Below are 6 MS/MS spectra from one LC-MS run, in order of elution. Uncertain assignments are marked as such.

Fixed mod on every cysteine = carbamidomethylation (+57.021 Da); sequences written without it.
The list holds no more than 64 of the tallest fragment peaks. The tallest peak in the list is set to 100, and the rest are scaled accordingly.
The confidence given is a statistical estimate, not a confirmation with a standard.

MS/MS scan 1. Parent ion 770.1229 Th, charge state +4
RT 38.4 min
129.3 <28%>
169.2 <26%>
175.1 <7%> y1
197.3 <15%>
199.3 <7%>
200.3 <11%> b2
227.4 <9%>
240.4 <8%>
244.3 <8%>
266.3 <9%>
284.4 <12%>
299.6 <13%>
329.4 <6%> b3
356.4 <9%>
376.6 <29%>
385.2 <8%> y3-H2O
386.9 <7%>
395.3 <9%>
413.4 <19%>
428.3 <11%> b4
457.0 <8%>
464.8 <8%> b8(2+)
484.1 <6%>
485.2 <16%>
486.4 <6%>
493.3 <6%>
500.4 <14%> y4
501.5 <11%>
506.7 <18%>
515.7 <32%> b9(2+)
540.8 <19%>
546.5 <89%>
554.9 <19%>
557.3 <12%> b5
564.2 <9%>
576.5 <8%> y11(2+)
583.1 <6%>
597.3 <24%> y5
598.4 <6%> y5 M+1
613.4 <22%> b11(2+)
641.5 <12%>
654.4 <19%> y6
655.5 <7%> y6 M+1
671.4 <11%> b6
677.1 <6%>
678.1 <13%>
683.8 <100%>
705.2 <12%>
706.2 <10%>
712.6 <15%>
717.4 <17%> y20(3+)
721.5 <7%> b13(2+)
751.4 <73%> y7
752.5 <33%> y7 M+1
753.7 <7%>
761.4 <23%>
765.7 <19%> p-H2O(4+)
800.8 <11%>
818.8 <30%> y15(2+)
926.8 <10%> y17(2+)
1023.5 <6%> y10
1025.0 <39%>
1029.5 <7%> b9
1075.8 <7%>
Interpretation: AKEVENEQTPVSEPEEEKGSQPGPPVER with an M+1 precursor
Match probability: 0.35
Competing matches: AKEVENEQTPVSEPEEEKGSQ[Deamidated]PGPPVER, probability 0.30
Measured neutral mass: 3076.462 Da (M+1 peak)

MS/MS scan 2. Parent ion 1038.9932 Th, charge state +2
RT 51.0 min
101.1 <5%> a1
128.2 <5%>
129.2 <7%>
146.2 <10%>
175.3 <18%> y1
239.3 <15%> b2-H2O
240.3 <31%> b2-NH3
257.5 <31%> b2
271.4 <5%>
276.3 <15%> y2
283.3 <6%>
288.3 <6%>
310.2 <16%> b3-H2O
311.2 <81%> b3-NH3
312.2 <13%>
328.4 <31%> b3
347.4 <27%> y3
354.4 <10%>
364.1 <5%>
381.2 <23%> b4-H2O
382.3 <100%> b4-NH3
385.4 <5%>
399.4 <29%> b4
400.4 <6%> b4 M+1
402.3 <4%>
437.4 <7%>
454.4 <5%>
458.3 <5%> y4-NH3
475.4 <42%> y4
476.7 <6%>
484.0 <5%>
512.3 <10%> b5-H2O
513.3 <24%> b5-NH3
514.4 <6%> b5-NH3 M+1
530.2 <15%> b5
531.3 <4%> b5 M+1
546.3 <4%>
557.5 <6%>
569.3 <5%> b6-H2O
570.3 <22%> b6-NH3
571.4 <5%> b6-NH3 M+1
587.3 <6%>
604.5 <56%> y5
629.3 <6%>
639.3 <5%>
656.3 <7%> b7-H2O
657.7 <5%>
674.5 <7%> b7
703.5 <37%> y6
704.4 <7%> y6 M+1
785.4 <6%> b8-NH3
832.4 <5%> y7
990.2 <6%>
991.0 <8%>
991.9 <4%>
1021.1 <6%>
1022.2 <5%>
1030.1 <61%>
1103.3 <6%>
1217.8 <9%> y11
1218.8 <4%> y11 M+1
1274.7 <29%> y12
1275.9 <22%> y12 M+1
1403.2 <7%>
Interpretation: QQAAMGSQGNLSAEVEQATR with an M+1 precursor
Match probability: 0.90
Monoisotopic mass: 2074.9702 Da | Share of listed intensity explained: 76% | Cleavages seen: 14 of 19 | Measured neutral mass: 2075.972 Da (M+1 peak)

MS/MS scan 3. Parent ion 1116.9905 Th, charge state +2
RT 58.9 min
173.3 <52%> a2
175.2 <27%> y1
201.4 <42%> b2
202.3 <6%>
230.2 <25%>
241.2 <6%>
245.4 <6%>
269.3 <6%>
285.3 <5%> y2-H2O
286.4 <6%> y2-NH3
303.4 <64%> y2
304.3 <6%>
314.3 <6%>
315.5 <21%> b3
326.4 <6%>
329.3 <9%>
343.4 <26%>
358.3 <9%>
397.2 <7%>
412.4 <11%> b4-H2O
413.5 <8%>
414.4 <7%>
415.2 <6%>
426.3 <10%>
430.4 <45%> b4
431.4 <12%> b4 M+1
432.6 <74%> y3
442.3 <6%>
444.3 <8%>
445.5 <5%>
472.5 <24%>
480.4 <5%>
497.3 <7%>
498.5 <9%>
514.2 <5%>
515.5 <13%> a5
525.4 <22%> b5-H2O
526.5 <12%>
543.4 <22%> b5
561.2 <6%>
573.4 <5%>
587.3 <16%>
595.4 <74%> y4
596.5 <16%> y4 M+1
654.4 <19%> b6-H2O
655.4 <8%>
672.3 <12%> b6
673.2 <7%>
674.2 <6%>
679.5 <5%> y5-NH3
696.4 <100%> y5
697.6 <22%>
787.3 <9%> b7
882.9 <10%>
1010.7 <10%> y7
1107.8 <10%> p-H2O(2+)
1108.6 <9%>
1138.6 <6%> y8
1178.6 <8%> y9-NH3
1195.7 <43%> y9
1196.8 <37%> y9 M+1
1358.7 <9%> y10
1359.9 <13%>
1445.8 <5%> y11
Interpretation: TVNDLEDSYGQQWTYEQR with an M+1 precursor
Match probability: 0.70
Competing matches: TVNDLEDSYGQ[Deamidated]QWTYEQR, probability 0.10
Measured neutral mass: 2231.966 Da (M+1 peak)

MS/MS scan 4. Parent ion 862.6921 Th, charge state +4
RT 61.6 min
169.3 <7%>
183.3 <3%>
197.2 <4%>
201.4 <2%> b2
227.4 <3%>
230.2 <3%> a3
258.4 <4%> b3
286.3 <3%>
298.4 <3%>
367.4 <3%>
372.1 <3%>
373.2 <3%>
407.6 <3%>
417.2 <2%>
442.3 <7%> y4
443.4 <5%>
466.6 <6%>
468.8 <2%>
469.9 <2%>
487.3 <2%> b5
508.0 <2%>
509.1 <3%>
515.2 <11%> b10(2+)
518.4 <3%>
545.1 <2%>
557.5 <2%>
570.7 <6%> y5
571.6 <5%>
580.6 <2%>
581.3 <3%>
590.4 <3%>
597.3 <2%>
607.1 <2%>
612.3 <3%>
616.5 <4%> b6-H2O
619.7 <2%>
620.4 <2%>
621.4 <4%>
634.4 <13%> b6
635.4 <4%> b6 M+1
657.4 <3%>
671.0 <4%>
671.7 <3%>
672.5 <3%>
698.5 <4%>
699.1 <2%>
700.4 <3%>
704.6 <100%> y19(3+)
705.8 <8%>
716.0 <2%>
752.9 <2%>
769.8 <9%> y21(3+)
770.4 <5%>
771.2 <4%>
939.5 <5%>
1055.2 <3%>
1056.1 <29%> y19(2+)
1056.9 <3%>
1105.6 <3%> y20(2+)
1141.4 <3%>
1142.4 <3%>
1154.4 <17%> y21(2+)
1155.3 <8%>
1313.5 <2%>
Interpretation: VTGTQFPEAPLPVPCN[Deamidated]PNDVSHGYVTVKPGIR
Match probability: 0.40
Competing matches: VTGTQFPEAPLPVPCNPN[Deamidated]DVSHGYVTVKPGIR, probability 0.40
Measured neutral mass: 3446.739 Da

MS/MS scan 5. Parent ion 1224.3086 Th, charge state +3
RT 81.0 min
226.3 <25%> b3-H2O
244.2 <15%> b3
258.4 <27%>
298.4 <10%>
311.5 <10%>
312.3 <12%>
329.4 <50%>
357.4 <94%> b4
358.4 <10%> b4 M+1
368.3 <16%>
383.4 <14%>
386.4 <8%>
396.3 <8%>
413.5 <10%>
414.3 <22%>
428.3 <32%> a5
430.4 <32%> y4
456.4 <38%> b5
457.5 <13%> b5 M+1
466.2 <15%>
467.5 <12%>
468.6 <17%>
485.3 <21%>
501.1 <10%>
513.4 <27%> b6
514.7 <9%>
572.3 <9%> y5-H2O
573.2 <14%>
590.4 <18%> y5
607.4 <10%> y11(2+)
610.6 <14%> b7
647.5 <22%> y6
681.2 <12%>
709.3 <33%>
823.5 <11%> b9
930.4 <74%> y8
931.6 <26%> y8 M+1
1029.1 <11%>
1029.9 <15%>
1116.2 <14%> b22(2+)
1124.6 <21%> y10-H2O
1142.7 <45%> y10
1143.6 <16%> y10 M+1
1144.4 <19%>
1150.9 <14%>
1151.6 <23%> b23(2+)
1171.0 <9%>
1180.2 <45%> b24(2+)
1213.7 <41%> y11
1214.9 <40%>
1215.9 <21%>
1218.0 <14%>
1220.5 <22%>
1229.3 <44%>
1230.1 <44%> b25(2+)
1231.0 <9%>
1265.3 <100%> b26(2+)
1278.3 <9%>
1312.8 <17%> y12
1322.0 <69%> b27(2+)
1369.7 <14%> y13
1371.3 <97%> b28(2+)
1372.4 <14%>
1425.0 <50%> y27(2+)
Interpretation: VSGLVGPVNPAACRPAELLAQ[Deamidated]EAGVALVPWGCPGTR
Match probability: 0.25
Competing matches: VSGLVGPVNPAACRPAELLAQEAGVALVPWGCPGTR with an M+1 precursor, probability 0.10
Measured neutral mass: 3669.904 Da

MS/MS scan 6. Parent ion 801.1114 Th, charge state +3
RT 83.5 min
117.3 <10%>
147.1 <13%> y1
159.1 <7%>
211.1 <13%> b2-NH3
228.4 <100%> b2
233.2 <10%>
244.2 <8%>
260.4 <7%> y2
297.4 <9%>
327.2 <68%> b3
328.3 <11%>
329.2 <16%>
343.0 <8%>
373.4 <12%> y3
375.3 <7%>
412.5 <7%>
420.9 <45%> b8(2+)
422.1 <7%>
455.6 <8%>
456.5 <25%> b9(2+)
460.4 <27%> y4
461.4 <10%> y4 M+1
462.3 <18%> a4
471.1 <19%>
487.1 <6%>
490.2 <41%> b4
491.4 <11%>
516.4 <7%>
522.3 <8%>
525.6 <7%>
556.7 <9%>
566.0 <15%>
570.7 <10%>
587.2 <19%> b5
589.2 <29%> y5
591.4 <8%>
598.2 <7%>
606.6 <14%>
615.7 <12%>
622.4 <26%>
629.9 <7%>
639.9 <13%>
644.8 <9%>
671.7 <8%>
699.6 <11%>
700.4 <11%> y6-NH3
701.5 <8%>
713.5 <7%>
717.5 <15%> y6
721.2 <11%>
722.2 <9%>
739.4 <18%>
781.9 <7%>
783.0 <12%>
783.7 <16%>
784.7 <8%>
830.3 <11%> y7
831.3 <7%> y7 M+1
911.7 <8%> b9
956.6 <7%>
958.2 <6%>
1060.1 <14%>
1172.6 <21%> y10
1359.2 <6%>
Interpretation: VQVYPPVGAMSVLTQLQESLLK with an M+1 precursor
Match probability: 0.85
Monoisotopic mass: 2399.3134 Da | Share of listed intensity explained: 53% | Cleavages seen: 14 of 21 | Measured neutral mass: 2400.312 Da (M+1 peak)

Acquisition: Species in the dataset: Homo sapiens and Mus musculus. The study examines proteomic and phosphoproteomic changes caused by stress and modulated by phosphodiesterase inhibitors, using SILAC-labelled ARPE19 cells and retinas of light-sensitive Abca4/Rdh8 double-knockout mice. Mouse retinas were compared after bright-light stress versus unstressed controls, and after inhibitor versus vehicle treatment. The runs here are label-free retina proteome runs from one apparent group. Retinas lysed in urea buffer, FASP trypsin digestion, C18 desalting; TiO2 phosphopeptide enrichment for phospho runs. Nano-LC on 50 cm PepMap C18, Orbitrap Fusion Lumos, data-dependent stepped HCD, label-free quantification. Sample conditions: genotype: Abca4-/-Rdh8-/- double knockout; material: retina. The peptides result from digestion with trypsin. Fragmentation: HCD; instrument: Orbitrap Fusion Lumos. Fragments were measured at unit resolution, so match them within 0.5 m/z.